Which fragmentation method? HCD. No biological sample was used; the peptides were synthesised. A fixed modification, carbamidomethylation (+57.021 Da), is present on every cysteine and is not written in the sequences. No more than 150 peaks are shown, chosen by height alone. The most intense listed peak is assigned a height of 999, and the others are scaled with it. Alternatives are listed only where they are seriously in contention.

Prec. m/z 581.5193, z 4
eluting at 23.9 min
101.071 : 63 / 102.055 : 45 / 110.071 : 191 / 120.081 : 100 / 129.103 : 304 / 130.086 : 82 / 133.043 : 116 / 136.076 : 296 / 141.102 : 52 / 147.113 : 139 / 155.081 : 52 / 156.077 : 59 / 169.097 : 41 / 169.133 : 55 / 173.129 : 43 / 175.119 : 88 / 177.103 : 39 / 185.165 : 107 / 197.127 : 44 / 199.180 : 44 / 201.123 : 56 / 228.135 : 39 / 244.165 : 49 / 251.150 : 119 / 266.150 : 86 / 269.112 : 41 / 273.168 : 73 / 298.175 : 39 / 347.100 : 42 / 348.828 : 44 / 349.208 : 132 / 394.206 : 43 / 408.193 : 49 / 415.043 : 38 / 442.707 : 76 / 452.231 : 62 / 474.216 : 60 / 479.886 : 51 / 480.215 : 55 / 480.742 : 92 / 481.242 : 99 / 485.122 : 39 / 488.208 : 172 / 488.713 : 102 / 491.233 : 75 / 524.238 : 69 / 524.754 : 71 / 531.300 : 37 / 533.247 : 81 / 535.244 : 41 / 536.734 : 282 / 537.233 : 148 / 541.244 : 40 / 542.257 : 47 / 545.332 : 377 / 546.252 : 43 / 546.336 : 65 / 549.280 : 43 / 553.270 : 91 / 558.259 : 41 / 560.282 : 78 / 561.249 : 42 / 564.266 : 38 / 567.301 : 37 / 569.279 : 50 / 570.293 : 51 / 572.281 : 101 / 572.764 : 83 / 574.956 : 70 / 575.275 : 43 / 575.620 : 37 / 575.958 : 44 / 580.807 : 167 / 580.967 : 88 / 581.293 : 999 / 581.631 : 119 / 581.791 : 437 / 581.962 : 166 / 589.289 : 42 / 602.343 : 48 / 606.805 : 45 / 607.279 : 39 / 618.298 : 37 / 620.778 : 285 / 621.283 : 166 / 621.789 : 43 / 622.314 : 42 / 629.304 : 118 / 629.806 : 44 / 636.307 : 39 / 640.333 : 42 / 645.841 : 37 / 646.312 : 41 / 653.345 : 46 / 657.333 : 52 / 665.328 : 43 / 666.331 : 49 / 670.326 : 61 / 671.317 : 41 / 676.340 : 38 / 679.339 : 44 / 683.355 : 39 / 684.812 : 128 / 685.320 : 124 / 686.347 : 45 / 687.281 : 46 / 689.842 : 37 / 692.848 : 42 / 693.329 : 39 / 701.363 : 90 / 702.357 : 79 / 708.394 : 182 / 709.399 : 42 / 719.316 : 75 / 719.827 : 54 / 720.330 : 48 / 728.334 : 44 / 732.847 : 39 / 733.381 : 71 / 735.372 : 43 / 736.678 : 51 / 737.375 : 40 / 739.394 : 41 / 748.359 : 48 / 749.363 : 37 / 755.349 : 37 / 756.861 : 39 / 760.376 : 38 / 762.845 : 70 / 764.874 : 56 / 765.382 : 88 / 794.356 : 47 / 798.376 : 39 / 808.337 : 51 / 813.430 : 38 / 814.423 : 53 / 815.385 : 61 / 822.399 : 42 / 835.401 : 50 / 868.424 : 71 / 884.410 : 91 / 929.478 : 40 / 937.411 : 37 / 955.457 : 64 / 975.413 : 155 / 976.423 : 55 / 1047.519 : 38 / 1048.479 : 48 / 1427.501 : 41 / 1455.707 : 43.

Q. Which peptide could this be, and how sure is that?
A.
1. GRTESFHCPPAQSCYPVTTK (confident, 99%)

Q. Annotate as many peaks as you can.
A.
545.332  y5
129.103  y1-H2O
136.076  immonium Y
620.778  b11++
536.734  b9++
110.071  immonium H
708.394  y6
488.208  b8++
621.283  b11++ 13C
975.413  b8
537.233  b9++ 13C
147.113  y1
349.208  y3
684.812  b12++
685.320  b12++ 13C
133.043  immonium C(cam)
488.713  b8++ 13C
120.081  immonium F
481.242  internal PPAQS
266.150  internal PPA
130.086  y1-NH3
533.247  y9-H2O++
719.316  b13-H2O++
273.168  y5++
868.424  y7
546.336  y5 13C
955.457  y8
101.071  immonium Q
815.385  b7
976.423  b8 13C
808.337  b14++
408.193  b7++
542.257  y9++
102.055  immonium E
728.334  b13++
621.789  b11++ 13C2
394.206  internal PPAQ
709.399  y6 13C
298.175  internal PVT

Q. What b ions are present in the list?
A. b7, b8, b9, b11, b12, b13 and b14.